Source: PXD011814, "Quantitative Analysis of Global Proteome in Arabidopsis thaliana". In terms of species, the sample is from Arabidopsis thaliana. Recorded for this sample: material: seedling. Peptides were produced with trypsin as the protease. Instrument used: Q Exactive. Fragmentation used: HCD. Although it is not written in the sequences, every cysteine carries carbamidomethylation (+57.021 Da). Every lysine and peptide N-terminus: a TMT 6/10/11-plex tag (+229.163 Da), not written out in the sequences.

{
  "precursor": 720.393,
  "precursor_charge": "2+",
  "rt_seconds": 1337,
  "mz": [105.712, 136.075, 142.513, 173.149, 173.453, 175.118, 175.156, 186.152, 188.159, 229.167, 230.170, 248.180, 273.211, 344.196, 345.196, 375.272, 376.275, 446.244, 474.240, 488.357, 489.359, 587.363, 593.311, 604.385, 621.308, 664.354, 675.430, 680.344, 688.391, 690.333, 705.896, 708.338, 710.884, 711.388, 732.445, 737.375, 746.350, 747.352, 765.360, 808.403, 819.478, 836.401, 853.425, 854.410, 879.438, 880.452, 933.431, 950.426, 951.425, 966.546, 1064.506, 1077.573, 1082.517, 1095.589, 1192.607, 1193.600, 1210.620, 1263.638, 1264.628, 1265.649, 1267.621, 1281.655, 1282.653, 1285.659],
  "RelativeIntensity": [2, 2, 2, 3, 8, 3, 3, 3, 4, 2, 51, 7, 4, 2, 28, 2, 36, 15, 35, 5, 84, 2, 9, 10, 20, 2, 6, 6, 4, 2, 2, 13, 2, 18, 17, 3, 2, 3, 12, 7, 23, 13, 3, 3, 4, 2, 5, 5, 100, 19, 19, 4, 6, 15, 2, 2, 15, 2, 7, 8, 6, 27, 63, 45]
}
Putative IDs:
  DEFSGADIK | confident
Chemical formula: C58[13C]8H104N12[15N]2O21; Theoretical neutral mass: 1438.7710 Da; Share of listed intensity explained: 68%; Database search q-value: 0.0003
Assigned peaks: 230.170 = tag ion, 345.196 = b1, 376.275 = y1, 446.244 = a2, 474.240 = b2, 489.359 = y2, 587.363 = y3-NH3, 593.311 = a3, 604.385 = y3, 621.308 = b3, 675.430 = y4, 680.344 = a4, 690.333 = b4-H2O, 708.338 = b4, 711.388 = prec-H2O(2+), 732.445 = y5, 747.352 = b5-H2O, 765.360 = b5, 808.403 = a6, 819.478 = y6, 836.401 = b6, 951.425 = b7, 966.546 = y7, 1064.506 = b8, 1077.573 = y8-H2O, 1095.589 = y8